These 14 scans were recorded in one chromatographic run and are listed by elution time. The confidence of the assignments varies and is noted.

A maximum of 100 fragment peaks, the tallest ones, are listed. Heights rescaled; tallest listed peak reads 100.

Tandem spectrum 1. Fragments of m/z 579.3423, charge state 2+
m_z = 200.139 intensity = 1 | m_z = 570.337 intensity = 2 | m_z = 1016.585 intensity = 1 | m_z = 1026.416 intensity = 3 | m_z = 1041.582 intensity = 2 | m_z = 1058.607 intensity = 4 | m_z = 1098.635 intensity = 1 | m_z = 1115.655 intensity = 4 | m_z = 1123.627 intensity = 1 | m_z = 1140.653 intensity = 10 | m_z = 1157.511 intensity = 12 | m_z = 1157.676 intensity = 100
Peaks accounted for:
570.337 → precursor-H2O^2
1157.676 → precursor
Rank 1: RLRERELSV
Chance of being right: 0.60
Also possible: other (prob. 0.40)

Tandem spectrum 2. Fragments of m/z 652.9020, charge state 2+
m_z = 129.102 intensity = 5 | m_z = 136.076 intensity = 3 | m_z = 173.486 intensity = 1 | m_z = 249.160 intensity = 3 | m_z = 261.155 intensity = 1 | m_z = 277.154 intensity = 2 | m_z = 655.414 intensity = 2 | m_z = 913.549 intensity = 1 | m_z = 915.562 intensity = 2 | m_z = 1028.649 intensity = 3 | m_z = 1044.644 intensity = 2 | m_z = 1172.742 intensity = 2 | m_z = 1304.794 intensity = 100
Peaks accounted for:
136.076 → imm Y
249.160 → a2
261.155 → y2
277.154 → b2
655.414 → y6-NH3
913.549 → b8-H2O
915.562 → y8
1028.649 → y9
1044.644 → b9
1172.742 → b10
1304.794 → precursor
Rank 1: YLIKDGKLIKN
Chance of being right: 0.90

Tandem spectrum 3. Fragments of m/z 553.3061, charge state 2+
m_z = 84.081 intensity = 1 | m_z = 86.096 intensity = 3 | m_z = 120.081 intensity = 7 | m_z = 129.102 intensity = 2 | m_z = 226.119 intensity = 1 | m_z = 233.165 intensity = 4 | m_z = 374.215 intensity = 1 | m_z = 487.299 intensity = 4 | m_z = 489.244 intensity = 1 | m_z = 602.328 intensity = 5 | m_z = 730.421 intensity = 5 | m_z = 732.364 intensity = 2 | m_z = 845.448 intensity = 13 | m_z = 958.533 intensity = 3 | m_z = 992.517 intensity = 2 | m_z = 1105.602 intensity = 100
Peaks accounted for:
84.081 → imm K-NH3
86.096 → imm L/I
120.081 → imm F
233.165 → a2
487.299 → y4
602.328 → y5
730.421 → y6
845.448 → y7
958.533 → y8
1105.602 → precursor
Rank 1: FLDKDAQRL
Chance of being right: 0.99

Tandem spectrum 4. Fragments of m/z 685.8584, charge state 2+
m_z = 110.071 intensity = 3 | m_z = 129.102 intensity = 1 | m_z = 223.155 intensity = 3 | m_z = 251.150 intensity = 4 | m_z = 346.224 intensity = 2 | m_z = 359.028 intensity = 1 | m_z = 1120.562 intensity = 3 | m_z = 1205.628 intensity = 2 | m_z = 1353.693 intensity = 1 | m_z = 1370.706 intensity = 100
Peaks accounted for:
110.071 → imm H
223.155 → a2
251.150 → b2
346.224 → b3-H2O
1120.562 → y9
1205.628 → b10
1370.706 → precursor
Rank 1: HLLAEQEKQQF
Chance of being right: 0.60
Also possible: other (prob. 0.40)

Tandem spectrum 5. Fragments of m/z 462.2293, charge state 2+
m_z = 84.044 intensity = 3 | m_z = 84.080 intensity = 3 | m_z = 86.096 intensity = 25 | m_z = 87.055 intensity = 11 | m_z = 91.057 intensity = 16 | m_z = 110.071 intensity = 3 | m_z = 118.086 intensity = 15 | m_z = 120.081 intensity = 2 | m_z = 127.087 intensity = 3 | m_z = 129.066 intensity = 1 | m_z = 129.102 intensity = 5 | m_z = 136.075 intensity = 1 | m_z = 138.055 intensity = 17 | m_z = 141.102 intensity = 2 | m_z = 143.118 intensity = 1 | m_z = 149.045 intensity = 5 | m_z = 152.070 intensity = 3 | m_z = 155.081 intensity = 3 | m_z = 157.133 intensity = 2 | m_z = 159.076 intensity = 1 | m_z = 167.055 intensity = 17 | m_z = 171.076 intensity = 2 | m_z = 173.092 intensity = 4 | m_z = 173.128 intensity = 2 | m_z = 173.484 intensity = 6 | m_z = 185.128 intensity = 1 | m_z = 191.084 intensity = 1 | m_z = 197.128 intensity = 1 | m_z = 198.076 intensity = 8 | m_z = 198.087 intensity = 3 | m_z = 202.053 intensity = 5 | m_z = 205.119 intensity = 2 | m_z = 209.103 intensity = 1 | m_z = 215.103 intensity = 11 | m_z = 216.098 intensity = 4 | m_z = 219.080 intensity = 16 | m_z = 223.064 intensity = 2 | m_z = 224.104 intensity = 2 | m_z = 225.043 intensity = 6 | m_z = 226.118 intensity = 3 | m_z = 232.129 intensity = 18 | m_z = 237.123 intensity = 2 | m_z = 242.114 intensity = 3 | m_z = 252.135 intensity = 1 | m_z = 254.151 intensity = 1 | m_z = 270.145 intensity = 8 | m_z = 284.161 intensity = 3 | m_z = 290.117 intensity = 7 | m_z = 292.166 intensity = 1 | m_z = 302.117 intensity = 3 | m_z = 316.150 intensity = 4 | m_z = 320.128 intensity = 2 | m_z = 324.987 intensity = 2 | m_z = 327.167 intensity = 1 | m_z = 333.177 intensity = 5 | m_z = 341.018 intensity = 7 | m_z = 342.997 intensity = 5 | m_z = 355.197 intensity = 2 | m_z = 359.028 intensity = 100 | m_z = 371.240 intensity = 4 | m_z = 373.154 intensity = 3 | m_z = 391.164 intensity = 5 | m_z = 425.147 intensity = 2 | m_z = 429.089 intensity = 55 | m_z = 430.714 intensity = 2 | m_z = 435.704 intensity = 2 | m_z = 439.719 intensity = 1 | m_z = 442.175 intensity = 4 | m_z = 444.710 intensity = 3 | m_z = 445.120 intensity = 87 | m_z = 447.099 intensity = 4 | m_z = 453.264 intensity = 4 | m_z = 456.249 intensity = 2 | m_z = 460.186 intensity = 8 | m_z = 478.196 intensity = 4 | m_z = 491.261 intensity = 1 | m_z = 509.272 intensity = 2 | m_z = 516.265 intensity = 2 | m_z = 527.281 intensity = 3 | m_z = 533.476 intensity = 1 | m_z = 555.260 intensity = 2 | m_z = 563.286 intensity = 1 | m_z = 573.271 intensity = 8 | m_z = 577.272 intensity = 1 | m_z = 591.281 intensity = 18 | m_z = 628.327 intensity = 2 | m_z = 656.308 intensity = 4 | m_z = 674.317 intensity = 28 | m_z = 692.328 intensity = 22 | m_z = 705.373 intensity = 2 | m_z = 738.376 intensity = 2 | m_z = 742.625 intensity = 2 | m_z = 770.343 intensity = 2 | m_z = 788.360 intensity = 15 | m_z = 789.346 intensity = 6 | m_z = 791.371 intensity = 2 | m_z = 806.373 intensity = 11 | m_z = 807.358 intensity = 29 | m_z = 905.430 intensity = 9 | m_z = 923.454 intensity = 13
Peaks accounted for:
86.096 → imm L/I
87.055 → imm N
118.086 → y1
155.081 → b2-CH4SO
191.084 → a2
215.103 → y2-NH3
219.080 → b2
226.118 → b3-CH4SO
232.129 → y2
290.117 → b3
302.117 → internal-M[Oxidation]AT-H2O
316.150 → y3-NH3
320.128 → internal-M[Oxidation]AT
327.167 → b4-CH4SO
333.177 → y3
373.154 → b4-H2O
391.164 → b4
460.186 → b5-H2O
478.196 → b5
516.265 → y5-NH3
527.281 → b6-CH4SO
563.286 → a6
573.271 → b6-H2O
591.281 → b6
628.327 → b7-CH4SO
674.317 → b7-H2O
692.328 → b7
705.373 → y7
788.360 → b8-H2O
789.346 → b8-NH3
806.373 → b8
923.454 → precursor
Rank 1: AM[Oxidation]ATSLTNV
Chance of being right: 0.99

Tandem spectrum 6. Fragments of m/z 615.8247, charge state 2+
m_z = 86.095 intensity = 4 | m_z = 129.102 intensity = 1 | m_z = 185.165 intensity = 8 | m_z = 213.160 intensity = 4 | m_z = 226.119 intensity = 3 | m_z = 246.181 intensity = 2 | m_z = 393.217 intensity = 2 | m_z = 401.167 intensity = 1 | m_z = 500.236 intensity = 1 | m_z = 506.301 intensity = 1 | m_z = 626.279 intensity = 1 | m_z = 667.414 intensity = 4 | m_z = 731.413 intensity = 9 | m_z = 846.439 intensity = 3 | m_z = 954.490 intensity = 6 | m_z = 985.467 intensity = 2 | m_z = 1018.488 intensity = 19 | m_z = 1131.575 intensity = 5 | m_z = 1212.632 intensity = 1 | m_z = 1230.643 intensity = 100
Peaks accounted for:
86.095 → imm L/I
185.165 → a2
213.160 → b2
246.181 → y2
393.217 → y3
401.167 → internal-LGDD
500.236 → b5
506.301 → y4
667.414 → y6-CH4SO
731.413 → y6
846.439 → y7
954.490 → y9-CH4SO
985.467 → b9
1018.488 → y9
1131.575 → y10
1230.643 → precursor
Rank 1: VLGDDPQLM[Oxidation]KV
Chance of being right: 0.99

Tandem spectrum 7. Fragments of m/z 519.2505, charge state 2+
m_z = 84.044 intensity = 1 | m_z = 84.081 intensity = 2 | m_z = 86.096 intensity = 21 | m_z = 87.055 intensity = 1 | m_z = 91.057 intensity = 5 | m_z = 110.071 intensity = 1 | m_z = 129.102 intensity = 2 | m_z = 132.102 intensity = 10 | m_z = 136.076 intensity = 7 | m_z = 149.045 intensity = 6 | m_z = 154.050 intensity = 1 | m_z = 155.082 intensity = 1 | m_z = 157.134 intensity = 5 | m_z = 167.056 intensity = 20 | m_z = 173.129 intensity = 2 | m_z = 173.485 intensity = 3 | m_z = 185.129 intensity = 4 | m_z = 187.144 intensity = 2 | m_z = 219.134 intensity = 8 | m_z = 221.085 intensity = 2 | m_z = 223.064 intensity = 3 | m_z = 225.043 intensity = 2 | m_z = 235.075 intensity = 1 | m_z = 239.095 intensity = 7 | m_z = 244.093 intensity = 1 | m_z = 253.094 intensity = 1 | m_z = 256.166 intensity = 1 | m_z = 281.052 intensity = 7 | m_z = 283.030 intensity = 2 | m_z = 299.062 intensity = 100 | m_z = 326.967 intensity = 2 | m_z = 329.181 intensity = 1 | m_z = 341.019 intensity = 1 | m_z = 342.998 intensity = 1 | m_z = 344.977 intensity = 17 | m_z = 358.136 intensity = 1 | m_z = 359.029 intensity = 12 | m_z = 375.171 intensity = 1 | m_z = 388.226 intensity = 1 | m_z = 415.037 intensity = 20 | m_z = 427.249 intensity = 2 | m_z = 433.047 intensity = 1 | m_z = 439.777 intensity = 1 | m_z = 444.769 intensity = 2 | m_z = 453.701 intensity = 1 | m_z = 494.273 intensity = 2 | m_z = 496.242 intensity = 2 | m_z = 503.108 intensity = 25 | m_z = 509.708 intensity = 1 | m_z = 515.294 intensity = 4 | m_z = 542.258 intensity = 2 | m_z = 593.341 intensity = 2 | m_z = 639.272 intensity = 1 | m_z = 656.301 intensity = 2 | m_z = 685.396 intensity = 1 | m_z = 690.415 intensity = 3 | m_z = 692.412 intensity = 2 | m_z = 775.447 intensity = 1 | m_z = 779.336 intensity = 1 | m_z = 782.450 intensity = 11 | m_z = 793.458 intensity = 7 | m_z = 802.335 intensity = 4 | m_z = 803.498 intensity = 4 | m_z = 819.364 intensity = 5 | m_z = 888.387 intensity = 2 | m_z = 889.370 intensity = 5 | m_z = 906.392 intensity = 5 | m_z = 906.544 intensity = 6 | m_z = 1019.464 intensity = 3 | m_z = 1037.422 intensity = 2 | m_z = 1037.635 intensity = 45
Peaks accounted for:
84.044 → imm E-H2O
86.096 → imm L/I
87.055 → imm N
132.102 → y1
136.076 → imm Y
157.134 → a2
185.129 → b2
219.134 → y2
496.242 → y4
542.258 → b5
639.272 → b6-NH3
656.301 → b6
802.335 → b7-NH3
819.364 → b7
888.387 → b8-H2O
889.370 → b8-NH3
906.392 → b8
Rank 1: ALNNENYSL
Chance of being right: 0.99

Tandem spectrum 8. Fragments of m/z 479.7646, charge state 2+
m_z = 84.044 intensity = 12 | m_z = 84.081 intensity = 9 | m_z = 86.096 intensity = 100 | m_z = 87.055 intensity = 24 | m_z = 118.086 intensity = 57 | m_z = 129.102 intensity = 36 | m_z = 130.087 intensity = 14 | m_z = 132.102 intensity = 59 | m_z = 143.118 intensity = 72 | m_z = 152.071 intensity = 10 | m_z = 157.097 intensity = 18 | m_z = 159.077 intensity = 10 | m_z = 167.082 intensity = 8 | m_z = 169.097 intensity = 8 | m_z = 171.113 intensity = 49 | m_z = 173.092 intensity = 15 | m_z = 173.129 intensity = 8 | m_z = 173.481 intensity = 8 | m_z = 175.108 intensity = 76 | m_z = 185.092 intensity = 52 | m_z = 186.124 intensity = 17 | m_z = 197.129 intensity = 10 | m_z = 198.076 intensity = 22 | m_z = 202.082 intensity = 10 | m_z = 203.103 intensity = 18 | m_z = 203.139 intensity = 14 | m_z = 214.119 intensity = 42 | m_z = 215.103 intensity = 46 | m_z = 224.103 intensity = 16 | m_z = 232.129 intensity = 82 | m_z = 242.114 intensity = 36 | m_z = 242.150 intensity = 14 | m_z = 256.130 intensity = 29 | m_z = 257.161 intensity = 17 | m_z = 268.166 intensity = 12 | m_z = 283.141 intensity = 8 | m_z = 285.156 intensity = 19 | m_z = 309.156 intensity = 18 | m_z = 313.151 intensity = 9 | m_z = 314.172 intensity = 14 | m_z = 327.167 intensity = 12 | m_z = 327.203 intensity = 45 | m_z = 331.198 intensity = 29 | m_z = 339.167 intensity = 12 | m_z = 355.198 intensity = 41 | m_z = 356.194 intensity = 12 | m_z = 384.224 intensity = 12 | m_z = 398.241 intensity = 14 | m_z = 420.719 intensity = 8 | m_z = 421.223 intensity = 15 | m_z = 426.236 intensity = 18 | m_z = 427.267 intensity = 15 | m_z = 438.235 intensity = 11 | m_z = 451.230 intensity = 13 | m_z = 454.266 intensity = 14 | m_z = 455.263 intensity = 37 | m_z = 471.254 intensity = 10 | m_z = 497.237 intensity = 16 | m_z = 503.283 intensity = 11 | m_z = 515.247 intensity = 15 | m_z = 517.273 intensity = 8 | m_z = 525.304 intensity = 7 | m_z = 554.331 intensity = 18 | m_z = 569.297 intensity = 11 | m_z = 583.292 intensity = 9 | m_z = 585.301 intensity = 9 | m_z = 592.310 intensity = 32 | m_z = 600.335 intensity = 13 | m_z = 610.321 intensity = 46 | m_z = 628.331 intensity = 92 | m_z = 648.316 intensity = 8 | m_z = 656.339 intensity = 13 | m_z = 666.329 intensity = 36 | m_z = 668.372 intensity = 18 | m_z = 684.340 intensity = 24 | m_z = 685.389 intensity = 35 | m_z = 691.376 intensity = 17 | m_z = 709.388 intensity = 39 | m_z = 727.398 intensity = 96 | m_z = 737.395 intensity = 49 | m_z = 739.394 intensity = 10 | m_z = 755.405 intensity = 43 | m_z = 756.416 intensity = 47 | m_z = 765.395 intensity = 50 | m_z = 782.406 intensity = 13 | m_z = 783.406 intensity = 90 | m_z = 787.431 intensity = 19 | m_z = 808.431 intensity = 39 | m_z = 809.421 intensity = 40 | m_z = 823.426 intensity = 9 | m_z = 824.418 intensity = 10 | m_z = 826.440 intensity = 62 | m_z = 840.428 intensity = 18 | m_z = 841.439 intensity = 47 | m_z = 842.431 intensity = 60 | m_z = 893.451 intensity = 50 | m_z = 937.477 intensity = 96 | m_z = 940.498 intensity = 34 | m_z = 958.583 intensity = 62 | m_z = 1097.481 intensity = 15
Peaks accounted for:
86.096 → imm L/I
87.055 → imm N
118.086 → y1
175.108 → a2
185.092 → b2-H2O
203.103 → b2
214.119 → y2-H2O
215.103 → y2-NH3
224.103 → internal-PSG-H2O
232.129 → y2
242.114 → internal-PSG
256.130 → b3-H2O
313.151 → internal-APSG
314.172 → y3-NH3
327.203 → internal-IVN
331.198 → y3
355.198 → internal-PSGI
384.224 → internal-GIVN
454.266 → internal-PSGIV
471.254 → precursor-NH3^2
497.237 → b6-H2O
515.247 → b6
600.335 → a7
610.321 → b7-H2O
628.331 → b7
685.389 → y7
709.388 → b8-H2O
727.398 → b8
739.394 → y8-NH3
823.426 → b9-H2O
824.418 → b9-NH3
841.439 → b9
Rank 1: TTAPSGIVNV
Chance of being right: 0.99
Probably co-isolated: AVAGGVVNSAL/2 at m/z 479.27, with y1 132.102, b2 171.113, y2 203.139, b3 242.150, b5 356.194, b6 455.263, y5 503.283, b7 554.331, b8 668.372, b9 755.405, y9 787.431, b10 826.440

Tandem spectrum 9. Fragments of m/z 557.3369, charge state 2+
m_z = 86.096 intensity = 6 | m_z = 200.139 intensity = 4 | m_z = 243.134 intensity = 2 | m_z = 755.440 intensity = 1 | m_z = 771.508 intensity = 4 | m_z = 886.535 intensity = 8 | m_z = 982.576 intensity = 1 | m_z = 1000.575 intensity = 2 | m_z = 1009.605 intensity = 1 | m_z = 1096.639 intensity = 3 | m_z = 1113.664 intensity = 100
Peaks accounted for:
86.096 → imm L/I
200.139 → a2
243.134 → y2-H2O
771.508 → y6
886.535 → y7
982.576 → b8
1113.664 → precursor
Rank 1: NLDKRLLEL
Chance of being right: 0.90

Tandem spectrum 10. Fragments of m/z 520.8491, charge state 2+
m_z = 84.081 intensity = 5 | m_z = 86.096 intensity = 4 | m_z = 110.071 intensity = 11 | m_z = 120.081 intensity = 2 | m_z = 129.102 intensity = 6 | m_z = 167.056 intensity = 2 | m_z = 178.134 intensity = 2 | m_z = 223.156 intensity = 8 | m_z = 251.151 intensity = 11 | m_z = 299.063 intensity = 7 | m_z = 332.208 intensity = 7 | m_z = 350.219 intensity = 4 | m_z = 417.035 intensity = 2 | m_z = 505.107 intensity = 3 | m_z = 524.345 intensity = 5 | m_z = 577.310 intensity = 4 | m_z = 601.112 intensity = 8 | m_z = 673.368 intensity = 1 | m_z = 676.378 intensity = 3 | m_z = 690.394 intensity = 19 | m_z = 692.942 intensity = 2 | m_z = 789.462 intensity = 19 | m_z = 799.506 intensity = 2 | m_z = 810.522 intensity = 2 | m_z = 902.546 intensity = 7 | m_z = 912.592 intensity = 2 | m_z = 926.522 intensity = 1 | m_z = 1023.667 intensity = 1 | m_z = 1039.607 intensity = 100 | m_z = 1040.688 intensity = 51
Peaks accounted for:
84.081 → imm K-NH3
86.096 → imm L/I
120.081 → imm F
524.345 → y5
799.506 → y7
810.522 → b7
912.592 → y8
1040.688 → precursor
Rank 1: KLFKPPVLV
Chance of being right: 0.90
Probably co-isolated: HLVPASFRL/2 at m/z 520.31, with b2 251.151, b3 350.219, y6 690.394, y7 789.462, y8 902.546

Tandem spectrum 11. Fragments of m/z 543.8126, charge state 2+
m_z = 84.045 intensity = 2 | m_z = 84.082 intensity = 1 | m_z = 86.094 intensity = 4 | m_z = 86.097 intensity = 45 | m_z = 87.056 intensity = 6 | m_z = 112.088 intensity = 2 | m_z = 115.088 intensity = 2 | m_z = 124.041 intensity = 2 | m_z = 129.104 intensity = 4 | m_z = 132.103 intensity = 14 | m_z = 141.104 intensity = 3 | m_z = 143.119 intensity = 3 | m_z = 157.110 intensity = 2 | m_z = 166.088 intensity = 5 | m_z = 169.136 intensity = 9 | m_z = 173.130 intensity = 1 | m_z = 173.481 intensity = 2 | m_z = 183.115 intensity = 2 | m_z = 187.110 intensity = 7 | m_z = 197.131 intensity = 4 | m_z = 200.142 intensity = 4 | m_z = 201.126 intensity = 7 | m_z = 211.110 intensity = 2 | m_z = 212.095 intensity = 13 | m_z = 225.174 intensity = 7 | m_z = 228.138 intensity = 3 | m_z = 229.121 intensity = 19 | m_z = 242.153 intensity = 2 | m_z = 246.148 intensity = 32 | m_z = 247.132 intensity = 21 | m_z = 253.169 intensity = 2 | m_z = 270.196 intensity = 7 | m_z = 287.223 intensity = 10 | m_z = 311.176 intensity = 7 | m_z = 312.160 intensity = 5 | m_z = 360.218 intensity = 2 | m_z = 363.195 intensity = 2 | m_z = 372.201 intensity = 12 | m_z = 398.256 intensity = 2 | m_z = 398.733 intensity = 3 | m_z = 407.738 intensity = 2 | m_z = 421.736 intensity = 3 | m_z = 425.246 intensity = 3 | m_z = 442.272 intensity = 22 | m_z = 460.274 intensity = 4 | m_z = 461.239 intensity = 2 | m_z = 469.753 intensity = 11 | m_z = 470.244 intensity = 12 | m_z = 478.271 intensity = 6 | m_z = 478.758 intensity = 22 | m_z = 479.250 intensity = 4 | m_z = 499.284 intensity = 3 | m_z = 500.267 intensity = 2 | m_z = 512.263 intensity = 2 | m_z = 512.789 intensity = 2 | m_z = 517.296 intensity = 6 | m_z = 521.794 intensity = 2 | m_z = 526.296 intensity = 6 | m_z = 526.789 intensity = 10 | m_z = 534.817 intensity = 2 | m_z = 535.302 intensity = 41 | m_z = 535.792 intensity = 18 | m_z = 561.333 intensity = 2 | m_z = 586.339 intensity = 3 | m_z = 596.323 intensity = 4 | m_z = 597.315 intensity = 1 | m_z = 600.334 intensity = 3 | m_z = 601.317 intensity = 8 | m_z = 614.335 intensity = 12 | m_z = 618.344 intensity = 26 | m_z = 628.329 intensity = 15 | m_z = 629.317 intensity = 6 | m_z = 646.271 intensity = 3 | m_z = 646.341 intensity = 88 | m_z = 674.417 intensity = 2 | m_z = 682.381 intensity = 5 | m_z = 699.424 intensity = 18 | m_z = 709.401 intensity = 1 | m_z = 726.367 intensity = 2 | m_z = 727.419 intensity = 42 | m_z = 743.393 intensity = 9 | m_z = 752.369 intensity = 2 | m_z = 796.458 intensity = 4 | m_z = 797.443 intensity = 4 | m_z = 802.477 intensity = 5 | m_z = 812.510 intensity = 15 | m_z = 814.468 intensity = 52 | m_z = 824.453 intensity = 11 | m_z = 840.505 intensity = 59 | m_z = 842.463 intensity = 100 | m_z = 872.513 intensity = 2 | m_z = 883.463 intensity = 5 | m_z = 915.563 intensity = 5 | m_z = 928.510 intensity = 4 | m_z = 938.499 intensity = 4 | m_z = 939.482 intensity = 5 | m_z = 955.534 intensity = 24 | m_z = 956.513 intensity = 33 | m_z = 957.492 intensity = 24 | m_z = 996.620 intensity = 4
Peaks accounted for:
84.045 → imm E-H2O
86.097 → imm L/I
112.088 → imm R-NH3
132.103 → y1
229.121 → y2-H2O
247.132 → y2
253.169 → b2-NH3
270.196 → b2
360.218 → y3
398.256 → b3
469.753 → b8-NH3^2
478.271 → b8^2
534.817 → precursor-H2O^2
535.302 → precursor-NH3^2
586.339 → a5
596.323 → b5-H2O
614.335 → b5
699.424 → a6
727.419 → b6
812.510 → a7
840.505 → b7
938.499 → b8-NH3
955.534 → b8
Rank 1: RIQESLIDL
Chance of being right: 0.99
Probably co-isolated: GLIQIELTKA/2 at m/z 543.33, with y5 561.333, y6 674.417, y7 802.477, y8 915.563, b9 996.620

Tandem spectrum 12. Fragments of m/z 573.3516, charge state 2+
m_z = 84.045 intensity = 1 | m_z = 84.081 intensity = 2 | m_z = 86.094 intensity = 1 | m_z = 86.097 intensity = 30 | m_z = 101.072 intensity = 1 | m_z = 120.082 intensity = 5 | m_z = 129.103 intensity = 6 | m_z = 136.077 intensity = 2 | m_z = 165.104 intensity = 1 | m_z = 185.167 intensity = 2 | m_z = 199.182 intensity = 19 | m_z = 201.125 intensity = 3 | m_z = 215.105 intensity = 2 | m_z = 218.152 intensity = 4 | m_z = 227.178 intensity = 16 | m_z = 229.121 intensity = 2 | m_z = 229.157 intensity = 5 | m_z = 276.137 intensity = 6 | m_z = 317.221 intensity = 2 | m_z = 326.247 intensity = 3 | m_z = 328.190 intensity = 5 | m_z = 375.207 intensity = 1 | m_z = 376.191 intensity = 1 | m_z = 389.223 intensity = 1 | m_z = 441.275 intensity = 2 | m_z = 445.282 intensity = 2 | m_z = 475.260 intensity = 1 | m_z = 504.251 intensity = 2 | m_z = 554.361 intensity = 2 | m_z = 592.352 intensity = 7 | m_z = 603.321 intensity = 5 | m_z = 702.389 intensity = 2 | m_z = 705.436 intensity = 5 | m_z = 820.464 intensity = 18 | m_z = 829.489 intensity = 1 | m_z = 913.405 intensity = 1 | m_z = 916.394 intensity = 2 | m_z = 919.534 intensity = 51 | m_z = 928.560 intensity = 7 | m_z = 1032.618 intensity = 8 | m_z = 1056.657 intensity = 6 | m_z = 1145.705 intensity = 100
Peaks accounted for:
84.045 → imm Q-NH3
84.081 → imm K-NH3
86.097 → imm L/I
101.072 → imm Q
120.082 → imm F
199.182 → a2
201.125 → y2-NH3
215.105 → internal-VD
218.152 → y2
227.178 → b2
229.121 → internal-DI
276.137 → internal-FQ
317.221 → y3
326.247 → b3
328.190 → internal-LVD
375.207 → internal-FQV
376.191 → internal-DIF
389.223 → internal-IFQ
441.275 → b4
445.282 → y4
475.260 → internal-VDIF
504.251 → internal-DIFQ
554.361 → b5
592.352 → y5
705.436 → y6
820.464 → y7
829.489 → b7
919.534 → y8
928.560 → b8
1032.618 → y9
1056.657 → b9
1145.705 → precursor
Rank 1: ILVDIFQVKA
Chance of being right: 0.99

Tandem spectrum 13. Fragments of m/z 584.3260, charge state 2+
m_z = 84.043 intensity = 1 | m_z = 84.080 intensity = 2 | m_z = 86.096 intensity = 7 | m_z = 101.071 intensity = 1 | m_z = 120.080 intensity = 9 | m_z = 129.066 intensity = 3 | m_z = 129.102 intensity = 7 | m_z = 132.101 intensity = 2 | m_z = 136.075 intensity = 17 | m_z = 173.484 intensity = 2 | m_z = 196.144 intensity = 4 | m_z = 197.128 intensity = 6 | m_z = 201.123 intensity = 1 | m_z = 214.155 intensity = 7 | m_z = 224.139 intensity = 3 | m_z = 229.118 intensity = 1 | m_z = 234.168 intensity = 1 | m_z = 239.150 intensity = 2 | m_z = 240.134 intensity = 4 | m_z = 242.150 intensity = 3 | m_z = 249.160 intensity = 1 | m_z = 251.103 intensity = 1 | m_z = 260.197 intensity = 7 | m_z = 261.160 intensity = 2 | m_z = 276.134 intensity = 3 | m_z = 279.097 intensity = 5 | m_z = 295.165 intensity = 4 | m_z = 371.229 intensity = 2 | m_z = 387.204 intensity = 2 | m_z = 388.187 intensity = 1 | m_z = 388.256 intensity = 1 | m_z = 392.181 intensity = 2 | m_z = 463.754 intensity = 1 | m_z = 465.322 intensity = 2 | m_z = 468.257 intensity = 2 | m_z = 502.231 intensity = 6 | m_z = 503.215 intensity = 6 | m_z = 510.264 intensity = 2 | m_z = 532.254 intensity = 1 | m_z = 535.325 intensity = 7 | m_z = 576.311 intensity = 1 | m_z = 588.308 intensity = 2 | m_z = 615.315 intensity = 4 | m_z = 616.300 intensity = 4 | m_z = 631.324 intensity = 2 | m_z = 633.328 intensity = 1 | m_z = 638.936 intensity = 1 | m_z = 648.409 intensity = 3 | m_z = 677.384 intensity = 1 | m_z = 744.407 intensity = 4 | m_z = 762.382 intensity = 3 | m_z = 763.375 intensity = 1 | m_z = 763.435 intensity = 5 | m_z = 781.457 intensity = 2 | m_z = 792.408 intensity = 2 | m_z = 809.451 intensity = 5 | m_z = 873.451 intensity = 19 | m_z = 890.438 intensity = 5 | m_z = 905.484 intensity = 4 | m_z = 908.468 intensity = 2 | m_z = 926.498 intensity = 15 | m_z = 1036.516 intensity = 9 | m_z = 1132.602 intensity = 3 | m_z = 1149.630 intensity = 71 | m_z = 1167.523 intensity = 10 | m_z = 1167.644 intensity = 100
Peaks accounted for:
84.043 → imm Q-NH3
84.080 → imm K-NH3
86.096 → imm L/I
101.071 → a1
120.080 → imm F
132.101 → y1
136.075 → imm Y
214.155 → a2
224.139 → b2-H2O
242.150 → b2
260.197 → y2
371.229 → y3-NH3
387.204 → b3-H2O
388.187 → b3-NH3
388.256 → y3
392.181 → internal-IYD
463.754 → y7^2
502.231 → b4-H2O
503.215 → b4-NH3
510.264 → b8-NH3^2
535.325 → y4
615.315 → b5-H2O
616.300 → b5-NH3
633.328 → b5
648.409 → y5
762.382 → b6-H2O
763.435 → y6
890.438 → b7-H2O
926.498 → y7
1167.644 → precursor
Rank 1: QIYDIFQKL
Chance of being right: 0.99

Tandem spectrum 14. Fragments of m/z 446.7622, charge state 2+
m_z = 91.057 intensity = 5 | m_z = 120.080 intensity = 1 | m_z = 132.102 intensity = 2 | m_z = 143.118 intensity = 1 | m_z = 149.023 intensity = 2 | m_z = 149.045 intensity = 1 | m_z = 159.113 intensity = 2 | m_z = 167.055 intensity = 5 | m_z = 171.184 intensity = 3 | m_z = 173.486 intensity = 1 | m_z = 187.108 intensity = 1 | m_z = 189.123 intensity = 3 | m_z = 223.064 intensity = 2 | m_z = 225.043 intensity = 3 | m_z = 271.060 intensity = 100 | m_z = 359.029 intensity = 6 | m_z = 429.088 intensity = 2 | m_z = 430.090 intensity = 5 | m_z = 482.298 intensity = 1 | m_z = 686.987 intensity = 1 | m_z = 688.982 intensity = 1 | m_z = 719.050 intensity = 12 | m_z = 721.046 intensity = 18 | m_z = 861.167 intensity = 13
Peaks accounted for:
120.080 → imm F
132.102 → y1
159.113 → a2
187.108 → b2
189.123 → y2
482.298 → b5-H2O
Rank 1: SVLTVGFGL
Chance of being right: 0.90

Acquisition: Material from Homo sapiens was analysed. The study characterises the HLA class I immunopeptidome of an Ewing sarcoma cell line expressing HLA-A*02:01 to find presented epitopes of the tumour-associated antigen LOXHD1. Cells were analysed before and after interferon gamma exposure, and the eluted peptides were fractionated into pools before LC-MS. Experimental condition: run type: fraction series; strain: SK-N-MC expressing HLA-A*02:01; material: cells; health: Ewing sarcoma; treatment: untreated; extract: HLA class I peptides (bb7.2 immunoprecipitation); fraction: 6. No protease was used to prepare these peptides. Source instrument: Orbitrap Fusion.